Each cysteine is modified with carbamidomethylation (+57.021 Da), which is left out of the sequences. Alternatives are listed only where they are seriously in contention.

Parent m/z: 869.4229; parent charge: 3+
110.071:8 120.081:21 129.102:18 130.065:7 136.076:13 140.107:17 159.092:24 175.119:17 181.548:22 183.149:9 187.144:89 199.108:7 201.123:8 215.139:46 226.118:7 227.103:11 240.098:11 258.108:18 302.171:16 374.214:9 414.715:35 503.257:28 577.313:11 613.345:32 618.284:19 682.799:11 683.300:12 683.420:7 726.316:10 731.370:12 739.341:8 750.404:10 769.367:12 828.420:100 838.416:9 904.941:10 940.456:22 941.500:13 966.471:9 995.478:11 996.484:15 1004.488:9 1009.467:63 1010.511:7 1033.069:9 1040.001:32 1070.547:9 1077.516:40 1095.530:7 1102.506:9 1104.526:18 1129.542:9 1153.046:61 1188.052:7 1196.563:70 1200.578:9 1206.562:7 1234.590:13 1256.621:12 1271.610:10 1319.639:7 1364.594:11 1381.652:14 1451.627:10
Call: TLSPEFNERFEWELPLDEAQR (secure, 99%)
PTMs: none; Molecular formula: C117H172N30O38; Error: +0.8 ppm; Cleavages seen: 14 of 20; Source protein: Extended synaptotagmin-1 (ESYT1, Q9BSJ8); Organism: Homo sapiens; Neutral mass: 2605.247 Da
Peak annotations: imm F (120.08) | imm W (159.09) | y1 (175.12) | a2 (187.14) | int(PE-CO) (199.11) | int(LS) (201.12) | b2 (215.14) | int(PE) (227.10) | b3 (302.17) | y3 (374.21) | y7²⁺ (414.72) | y4 (503.26) | y5 (618.28) | y6 (731.37) | y7 (828.42) | y8 (941.50) | y15²⁺ (966.47) | y16²⁺ (1040.00) | y9 (1070.55) | y17²⁺ (1104.53) | y18²⁺ (1153.05) | y19-NH3²⁺ (1188.05) | y19²⁺ (1196.56) | y10 (1256.62)

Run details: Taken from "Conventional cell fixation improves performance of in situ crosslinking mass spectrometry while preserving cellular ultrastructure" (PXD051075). The study covers Escherichia coli and Homo sapiens. Sample conditions: strain: A549; material: cells; treatment: no fixation; dose: 1 mM labeling reagent; time: 30 min labeling; medium: Ham's F-12K with 10% FBS. Digestion of the proteins employed trypsin. The measurements used Orbitrap Eclipse as the mass spectrometer and HCD for fragmentation.